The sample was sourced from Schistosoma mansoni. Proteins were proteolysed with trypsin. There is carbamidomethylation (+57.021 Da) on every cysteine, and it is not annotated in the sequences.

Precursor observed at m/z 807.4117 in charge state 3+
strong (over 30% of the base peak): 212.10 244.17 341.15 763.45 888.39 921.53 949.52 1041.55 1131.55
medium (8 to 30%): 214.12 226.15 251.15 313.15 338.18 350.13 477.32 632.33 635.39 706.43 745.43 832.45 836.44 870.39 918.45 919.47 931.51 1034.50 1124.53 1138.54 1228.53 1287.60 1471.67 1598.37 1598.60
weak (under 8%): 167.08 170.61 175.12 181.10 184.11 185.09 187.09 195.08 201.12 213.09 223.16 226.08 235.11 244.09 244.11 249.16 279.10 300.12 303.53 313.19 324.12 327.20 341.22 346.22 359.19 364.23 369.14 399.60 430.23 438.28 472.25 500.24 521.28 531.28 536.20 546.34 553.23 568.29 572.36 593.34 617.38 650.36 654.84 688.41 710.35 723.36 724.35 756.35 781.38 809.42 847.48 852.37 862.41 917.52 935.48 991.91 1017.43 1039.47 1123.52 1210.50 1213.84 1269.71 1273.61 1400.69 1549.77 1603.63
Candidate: HLLLSAAGWPNEPDSSLTTADPK
Confidence: 99%
Next best: -
Explained intensity: 58% | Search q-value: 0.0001 | Protein match: Striatin, putative (A0A3Q0KRZ7) | Organism: Schistosoma mansoni | Neutral mass: 2419.213 Da | Order taken from the database: H1-L2, S5-A6, P10-E12, S16-L17, P22-K23
Ions assigned:
184.11	int(PN-CO)
185.09	int(PD-CO)
201.12	int(LS)
212.10	int(PN)
213.09	int(PD)
223.16	a2
226.08	int(NE-H2O)
226.15	y2-H2O
244.09	int(NE)
244.11	int(GW)
244.17	y2
251.15	b2
300.12	int(PDS)
341.15	int(PNE)
346.22	b3-H2O
359.19	y3
364.23	b3
430.23	y4
477.32	b4
500.24	int(PDSSL)
531.28	y5
546.34	b5-H2O
553.23	int(PNEPD)
617.38	b6-H2O
632.33	y6
635.39	b6
688.41	b7-H2O
706.43	b7
745.43	b8-H2O
763.45	b8
832.45	y8
919.47	y9
921.53	a9
931.51	b9-H2O
949.52	b9
1034.50	y10
1131.55	y11